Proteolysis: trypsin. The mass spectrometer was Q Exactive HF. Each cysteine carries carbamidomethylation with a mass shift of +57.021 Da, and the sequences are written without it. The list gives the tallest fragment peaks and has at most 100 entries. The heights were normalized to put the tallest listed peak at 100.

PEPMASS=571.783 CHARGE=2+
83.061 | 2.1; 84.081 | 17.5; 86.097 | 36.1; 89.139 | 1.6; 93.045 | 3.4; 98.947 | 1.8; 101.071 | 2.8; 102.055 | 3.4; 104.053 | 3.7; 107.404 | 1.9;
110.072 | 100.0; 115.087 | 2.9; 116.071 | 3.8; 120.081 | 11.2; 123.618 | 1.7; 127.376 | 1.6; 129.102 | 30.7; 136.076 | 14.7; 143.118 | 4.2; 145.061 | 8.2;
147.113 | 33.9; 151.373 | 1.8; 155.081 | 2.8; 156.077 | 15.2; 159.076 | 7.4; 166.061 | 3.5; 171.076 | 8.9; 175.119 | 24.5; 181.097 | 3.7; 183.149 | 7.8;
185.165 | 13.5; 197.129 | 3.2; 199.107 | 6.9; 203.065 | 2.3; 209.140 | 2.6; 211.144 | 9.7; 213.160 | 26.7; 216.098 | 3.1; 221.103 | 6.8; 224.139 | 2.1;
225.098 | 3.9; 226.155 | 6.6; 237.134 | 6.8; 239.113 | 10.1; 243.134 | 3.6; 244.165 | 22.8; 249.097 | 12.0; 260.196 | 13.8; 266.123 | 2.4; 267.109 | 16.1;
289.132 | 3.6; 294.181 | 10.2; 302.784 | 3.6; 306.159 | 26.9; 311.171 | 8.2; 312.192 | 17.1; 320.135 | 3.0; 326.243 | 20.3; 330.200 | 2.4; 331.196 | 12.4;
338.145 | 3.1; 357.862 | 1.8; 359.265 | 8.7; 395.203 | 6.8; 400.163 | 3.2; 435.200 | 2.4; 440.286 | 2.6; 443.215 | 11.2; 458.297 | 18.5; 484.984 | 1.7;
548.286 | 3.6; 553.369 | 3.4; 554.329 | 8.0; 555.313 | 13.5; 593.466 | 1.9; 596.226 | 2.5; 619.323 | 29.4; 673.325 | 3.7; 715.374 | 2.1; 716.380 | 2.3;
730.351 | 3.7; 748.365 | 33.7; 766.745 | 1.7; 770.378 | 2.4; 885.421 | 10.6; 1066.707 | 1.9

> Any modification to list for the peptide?
No, none to report.

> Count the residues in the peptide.
The peptide has 10 residues.

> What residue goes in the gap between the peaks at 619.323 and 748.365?
Spacing 129.042 -> glutamate (E), residue mass 129.043.

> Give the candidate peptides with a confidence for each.
  TGVHEALEMR (confident, 99%)

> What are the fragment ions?
86.097: immonium L/I; 102.055: immonium E; 104.053: immonium M; 110.072: immonium H; 159.076: b2; 175.119: y1; 289.132: y2-NH3; 306.159: y2; 320.135: int(HEA-H2O); 338.145: int(HEA); 395.203: b4; 435.200: y3; 443.215: y7++; 548.286: y4; 619.323: y5; 730.351: y6-H2O; 748.365: y6; 885.421: y7

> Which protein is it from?
Enolase 1 (ENO1, P00924), residues 41 to 50; it is shared, with other genes numbering 1.

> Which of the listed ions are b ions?
b2 and b4.

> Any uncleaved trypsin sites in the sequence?
No missed sites.